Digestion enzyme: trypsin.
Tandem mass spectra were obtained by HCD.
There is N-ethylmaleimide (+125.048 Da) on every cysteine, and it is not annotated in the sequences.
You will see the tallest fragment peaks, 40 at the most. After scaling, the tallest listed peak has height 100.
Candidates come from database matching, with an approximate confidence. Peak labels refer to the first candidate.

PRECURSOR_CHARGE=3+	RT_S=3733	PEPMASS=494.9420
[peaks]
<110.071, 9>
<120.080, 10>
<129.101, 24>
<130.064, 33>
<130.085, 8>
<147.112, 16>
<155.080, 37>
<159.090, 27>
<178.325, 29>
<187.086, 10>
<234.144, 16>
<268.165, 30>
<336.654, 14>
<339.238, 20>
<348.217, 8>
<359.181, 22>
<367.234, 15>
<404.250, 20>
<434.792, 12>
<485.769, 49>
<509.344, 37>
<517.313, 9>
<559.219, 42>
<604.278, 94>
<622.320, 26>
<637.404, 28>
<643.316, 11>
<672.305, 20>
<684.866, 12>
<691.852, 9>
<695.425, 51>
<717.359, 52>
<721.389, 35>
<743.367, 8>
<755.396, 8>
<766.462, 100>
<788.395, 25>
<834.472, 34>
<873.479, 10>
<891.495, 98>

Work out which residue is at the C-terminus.
Lysine (K)

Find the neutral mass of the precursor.
Neutral mass = 3 × (m/z − 1.00728) = 1481.804 Da.

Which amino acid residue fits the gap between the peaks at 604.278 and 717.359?
The gap amounts to 113.081; the matching residue is leucine or isoleucine (L/I) at residue mass 113.084.

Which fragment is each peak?
y1-H2O	129.10
y1-NH3	130.09
y1	147.11
immonium W	159.09
b3	339.24
b6 2+	348.22
y6 2+	359.18
b5	509.34
y5	604.28
b6	695.43
y6	717.36
b7	766.46
y7	788.40

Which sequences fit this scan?
KPIVAWAIGTCAK - 99%

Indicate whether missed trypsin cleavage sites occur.
Missed sites: 0.

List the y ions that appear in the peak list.
y1, y5, y6 and y7.

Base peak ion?
m/z 766.462, ion b7, the first 7 residues (KPIVAWA), charge 1+.

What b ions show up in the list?
b3, b5, b6 and b7.